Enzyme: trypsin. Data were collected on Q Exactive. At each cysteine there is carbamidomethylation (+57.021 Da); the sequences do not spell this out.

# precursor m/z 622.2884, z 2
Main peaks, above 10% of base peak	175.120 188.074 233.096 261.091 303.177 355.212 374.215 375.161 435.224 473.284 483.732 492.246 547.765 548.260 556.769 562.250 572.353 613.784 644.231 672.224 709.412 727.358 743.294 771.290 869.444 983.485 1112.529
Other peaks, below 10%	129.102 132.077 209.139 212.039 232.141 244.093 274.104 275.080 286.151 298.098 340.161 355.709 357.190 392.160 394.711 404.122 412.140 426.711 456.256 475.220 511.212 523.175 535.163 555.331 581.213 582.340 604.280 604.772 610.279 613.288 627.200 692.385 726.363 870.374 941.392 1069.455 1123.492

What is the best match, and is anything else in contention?
MENCHVVAQR 0.99

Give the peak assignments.
473.284 [y4], 572.353 [y5], 709.412 [y6], 983.485 [y8], 374.215 [y3], 869.444 [y7], 261.091 [b2], 175.120 [y1], 233.096 [a2], 492.246 [y8^2+], 672.224 [b5], 355.212 [y6^2+], 771.290 [b6], 644.231 [a5], 547.765 [y9-H2O^2+], 556.769 [y9^2+], 435.224 [y7^2+], 548.260 [y9-NH3^2+], 1112.529 [y9], 303.177 [y2], 743.294 [a6], 483.732 [y8-NH3^2+], 412.140 [int. NCH], 535.163 [b4], 941.392 [b8], 275.080 [int. NC], 298.098 [int. CH], 456.256 [y4-NH3], 357.190 [y3-NH3], 426.711 [y7-NH3^2+], 511.212 [int. NCHV], 692.385 [y6-NH3], 244.093 [int. EN], 404.122 [int. ENC], 613.288 [p-H2O^2+], 286.151 [y2-NH3], 555.331 [y5-NH3], 1069.455 [b9]

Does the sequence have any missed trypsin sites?
Missed cleavages: none.

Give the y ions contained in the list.
y1, y2, y3, y4, y5, y6, y7, y8 and y9.

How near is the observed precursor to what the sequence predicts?
The theoretical m/z is 622.2872, which gives an error of +2.0 ppm.

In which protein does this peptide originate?
Large ribosomal subunit protein uL3 (rplC, Q57CQ8), residues 30 to 39.